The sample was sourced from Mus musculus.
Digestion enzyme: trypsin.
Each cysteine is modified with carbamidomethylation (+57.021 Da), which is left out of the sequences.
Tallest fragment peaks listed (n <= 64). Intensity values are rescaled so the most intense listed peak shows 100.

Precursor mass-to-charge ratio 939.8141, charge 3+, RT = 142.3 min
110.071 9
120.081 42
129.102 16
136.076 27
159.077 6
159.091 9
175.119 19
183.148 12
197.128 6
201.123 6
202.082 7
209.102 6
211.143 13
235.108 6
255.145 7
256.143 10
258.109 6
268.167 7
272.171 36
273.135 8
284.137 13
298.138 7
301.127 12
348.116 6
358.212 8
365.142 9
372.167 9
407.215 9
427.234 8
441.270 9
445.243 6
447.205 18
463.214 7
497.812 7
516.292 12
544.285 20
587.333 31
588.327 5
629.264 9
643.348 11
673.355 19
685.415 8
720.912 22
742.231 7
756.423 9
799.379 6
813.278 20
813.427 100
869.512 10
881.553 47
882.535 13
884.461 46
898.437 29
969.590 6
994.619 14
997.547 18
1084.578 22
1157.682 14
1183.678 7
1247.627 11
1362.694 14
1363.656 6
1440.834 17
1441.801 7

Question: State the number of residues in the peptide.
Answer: Its length is 25 residues.

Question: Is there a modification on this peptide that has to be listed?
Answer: No, nothing to report.

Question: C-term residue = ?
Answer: R, that is, arginine.

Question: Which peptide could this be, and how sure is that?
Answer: NWAQELGVPIFSIDYSLAPEAPFPR
Assignment confidence: 0.99

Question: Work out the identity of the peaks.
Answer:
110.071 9 ?
120.081 42 Imm-F
129.102 16 ?
136.076 27 Imm-Y
159.077 6 ?
159.091 9 Imm-W
175.119 19 y1
183.148 12 internal PI-CO
197.128 6 internal VP
201.123 6 internal SI
202.082 7 ?
209.102 6 ?
211.143 13 internal PI
235.108 6 internal FS
255.145 7 y2-NH3
256.143 10 ?
258.109 6 internal QE
268.167 7 ?
272.171 36 y2
273.135 8 a2
284.137 13 ?
298.138 7 internal APE
301.127 12 b2
348.116 6 ?
358.212 8 internal PIF
365.142 9 ?
372.167 9 b3
407.215 9 y7(2+)
427.234 8 ?
441.270 9 ?
445.243 6 internal PIFS
447.205 18 ?
463.214 7 ?
497.812 7 ?
516.292 12 y4
544.285 20 ?
587.333 31 y5
588.327 5 ?
629.264 9 b5
643.348 11 ?
673.355 19 internal PIFSID
685.415 8 ?
720.912 22 ?
742.231 7 ?
756.423 9 ?
799.379 6 b7
813.278 20 ?
813.427 100 y7
869.512 10 ?
881.553 47 ?
882.535 13 ?
884.461 46 y8
898.437 29 b8
969.590 6 ?
994.619 14 ?
997.547 18 y9
1084.578 22 y10
1157.682 14 ?
1183.678 7 ?
1247.627 11 y11
1362.694 14 ?
1363.656 6 ?
1440.834 17 ?
1441.801 7 ?

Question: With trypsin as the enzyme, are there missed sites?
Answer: None were missed.

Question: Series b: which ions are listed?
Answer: b2, b3, b5, b7 and b8.

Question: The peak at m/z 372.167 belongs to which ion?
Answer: m/z 372.167 represents b3, namely the first 3 residues (NWA), charge 1+.